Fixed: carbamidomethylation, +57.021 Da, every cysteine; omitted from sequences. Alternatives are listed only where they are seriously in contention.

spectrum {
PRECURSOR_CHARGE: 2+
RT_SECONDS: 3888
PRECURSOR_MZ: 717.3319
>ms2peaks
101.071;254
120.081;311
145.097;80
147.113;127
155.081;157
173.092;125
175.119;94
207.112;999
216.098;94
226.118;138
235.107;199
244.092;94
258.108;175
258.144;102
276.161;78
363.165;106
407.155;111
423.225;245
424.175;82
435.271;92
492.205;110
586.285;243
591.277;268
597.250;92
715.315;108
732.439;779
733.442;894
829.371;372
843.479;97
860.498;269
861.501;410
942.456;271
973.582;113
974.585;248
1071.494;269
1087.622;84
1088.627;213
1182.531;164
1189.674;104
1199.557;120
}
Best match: SFQEINEYFEK 99%
Modified residues: none
Theoretical neutral mass: 1432.6511 Da
Explained intensity: 52%
Bonds covered: 7 of 10
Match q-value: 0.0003
Protein match: TonB-dependent receptor, plug (PBR_1734, D8DW13)
Position in protein: 784-794
Taxon: Segatella baroniae
Order not shown by the fragments: S1-F2, N6-E7, F9-E10
Ion assignments: 101.071 imm(Q), 120.081 imm(F), 147.113 y1, 207.112 a2, 216.098 internal-NE-CO, 235.107 b2, 244.092 internal-NE, 258.108 internal-QE, 258.144 y2-H2O, 363.165 b3, 407.155 internal-NEY, 423.225 y3, 492.205 b4, 586.285 y4, 591.277 y9-H2O^2, 829.371 y6, 942.456 y7, 1071.494 y8, 1182.531 y9-NH3, 1199.557 y9

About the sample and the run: Species of origin: Segatella baroniae B14. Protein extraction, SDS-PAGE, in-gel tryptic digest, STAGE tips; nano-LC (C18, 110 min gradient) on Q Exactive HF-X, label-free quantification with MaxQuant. The sample: strain: B14; material: cells; medium: M2-B. Digestion was done with trypsin. The spectra were recorded with HCD fragmentation.